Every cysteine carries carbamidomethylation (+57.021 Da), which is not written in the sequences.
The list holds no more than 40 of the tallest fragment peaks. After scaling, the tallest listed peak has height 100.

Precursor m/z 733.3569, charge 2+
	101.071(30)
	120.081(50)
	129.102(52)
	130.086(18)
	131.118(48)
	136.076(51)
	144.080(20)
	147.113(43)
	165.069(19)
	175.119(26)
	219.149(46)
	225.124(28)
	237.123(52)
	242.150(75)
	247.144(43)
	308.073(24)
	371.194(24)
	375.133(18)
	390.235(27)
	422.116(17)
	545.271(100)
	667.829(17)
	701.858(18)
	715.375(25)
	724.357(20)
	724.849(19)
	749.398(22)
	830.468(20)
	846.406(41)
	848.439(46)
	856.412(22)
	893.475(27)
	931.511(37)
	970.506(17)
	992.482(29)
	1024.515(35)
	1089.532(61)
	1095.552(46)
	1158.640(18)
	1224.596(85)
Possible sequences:
  M[+15.9949]CNLTAIDVVDAK, strong
Molecular formula: C60H104N16O22S2 | Bond coverage: 5 of 12 | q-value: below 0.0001 | Neutral mass: 1464.699 Da | Residues whose order the peaks leave open: M1-C2, A6-A12
Fragment annotation: 129.102 y1-H2O+, 130.086 y1-NH3+, 147.113 y1+, 308.073 b2+, 422.116 b3+, 724.357 precursor-H2O++, 724.849 precursor-NH3++, 830.468 y8+, 931.511 y9+, 1158.640 y11+
Further peaks fit a co-eluting peptide: LQEAMEQFVAATK [z=2] - 242.150 b2+, 371.194 b3+, 390.235 y4+, 893.475 y8+, 1024.515 y9+, 1095.552 y10+, 1224.596 y11+

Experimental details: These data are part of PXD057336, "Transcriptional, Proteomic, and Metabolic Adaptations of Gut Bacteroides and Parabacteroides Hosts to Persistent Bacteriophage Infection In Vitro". For digestion, trypsin was used. The measurements used Orbitrap Exploris 480 as the mass spectrometer and HCD for fragmentation.